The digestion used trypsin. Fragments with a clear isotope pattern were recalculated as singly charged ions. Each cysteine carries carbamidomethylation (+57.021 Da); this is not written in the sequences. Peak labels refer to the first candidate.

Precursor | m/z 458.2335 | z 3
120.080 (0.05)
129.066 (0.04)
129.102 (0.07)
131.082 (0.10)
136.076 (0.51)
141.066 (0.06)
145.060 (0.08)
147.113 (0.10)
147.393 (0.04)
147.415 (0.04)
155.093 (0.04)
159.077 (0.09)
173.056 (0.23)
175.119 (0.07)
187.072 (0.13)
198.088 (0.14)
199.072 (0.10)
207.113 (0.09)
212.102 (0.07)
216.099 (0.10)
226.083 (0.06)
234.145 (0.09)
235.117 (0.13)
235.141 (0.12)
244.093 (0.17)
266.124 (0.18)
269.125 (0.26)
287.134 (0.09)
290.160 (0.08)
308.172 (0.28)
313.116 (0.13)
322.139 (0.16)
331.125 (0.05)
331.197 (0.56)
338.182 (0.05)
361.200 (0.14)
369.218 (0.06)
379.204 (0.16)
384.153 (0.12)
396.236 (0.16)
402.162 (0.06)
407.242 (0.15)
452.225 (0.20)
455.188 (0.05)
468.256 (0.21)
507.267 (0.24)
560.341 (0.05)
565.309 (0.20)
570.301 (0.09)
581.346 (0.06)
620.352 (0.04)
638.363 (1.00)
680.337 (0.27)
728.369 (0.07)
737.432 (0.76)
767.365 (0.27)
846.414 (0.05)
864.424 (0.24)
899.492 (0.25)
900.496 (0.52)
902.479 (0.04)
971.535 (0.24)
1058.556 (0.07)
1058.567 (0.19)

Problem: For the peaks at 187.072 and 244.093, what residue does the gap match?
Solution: Here the gap is 57.021, a match for glycine (G) with its residue mass of 57.021.

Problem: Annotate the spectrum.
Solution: 129.066 int. GA | 129.102 y1-H2O | 136.076 Y immonium | 145.060 int. N(+0.98)G-CO | 147.113 y1 | 159.077 a2 | 173.056 int. N(+0.98)G | 187.072 b2 | 216.099 a3 | 226.083 b3-H2O | 234.145 y2 | 235.117 int. HP | 244.093 b3 | 287.134 int. GASA | 308.172 int. GIH | 322.139 int. SAY | 331.125 int. N(+0.98)GAS | 331.197 y3 | 369.218 y7(2+) | 384.153 b5-H2O | 402.162 b5 | 407.242 int. VGIH | 455.188 b6-H2O | 468.256 y4 | 565.309 y11(2+) | 581.346 y5 | 620.352 y6-H2O | 638.363 y6 | 737.432 y7 | 900.496 y8 | 971.535 y9 | 1058.567 y10

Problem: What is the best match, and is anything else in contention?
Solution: AN(+0.98)GASAYVGIHPSK
Confidence in the match: very high, 98%
Competing matches: -

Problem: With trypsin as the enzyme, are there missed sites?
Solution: No.